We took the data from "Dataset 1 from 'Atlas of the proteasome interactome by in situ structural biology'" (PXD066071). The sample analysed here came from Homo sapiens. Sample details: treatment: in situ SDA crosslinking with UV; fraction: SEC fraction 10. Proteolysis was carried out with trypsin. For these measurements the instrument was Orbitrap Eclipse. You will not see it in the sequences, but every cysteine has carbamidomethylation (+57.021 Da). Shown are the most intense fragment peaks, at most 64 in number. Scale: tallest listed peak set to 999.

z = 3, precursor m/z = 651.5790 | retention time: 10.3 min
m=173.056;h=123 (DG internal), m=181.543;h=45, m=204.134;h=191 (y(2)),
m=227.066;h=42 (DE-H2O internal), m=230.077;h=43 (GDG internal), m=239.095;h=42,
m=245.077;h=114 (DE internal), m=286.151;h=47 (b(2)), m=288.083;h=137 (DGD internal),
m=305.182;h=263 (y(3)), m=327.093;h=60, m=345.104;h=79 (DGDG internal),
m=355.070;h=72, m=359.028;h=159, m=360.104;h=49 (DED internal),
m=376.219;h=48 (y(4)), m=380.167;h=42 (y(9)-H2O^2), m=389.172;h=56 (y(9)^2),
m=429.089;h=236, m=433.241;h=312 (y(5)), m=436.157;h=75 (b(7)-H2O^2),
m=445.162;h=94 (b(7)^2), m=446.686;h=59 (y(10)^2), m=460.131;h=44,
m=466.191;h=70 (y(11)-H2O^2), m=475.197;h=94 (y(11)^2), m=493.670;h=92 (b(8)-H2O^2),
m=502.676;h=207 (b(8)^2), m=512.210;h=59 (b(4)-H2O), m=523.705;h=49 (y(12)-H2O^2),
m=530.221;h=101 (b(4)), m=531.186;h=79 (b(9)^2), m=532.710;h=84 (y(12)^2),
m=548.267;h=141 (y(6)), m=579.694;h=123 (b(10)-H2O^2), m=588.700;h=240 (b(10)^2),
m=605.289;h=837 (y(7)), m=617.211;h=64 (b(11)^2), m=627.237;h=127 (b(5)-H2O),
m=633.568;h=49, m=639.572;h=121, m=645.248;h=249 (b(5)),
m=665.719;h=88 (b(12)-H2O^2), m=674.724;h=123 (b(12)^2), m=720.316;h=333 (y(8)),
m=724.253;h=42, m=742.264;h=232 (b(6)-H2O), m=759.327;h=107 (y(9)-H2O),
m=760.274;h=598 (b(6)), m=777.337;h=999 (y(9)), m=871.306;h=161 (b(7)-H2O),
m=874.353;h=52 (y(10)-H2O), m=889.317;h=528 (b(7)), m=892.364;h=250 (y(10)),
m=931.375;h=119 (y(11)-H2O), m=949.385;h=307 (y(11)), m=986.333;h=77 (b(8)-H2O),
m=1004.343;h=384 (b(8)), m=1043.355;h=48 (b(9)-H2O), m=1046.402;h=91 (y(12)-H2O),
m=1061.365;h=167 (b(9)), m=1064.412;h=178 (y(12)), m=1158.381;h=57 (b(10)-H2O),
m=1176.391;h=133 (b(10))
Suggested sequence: ERDEDDEDGDGDGDGATGK
Probability correct: 0.99
Other possibilities: nothing close
Mods: none
Formula: C72H109N23O41
Calculated monoisotopic mass: 1951.7151 Da
Precursor mass error: +0.0 ppm
Matched intensity: 92%
Bond coverage: 15 of 18
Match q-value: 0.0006
From protein: Methionine aminopeptidase 2 (METAP2, P50579)
Organism: Homo sapiens
Measured neutral mass: 1951.715 Da
Stretches of unproven order: E1-R2, D3-E4, G18-K19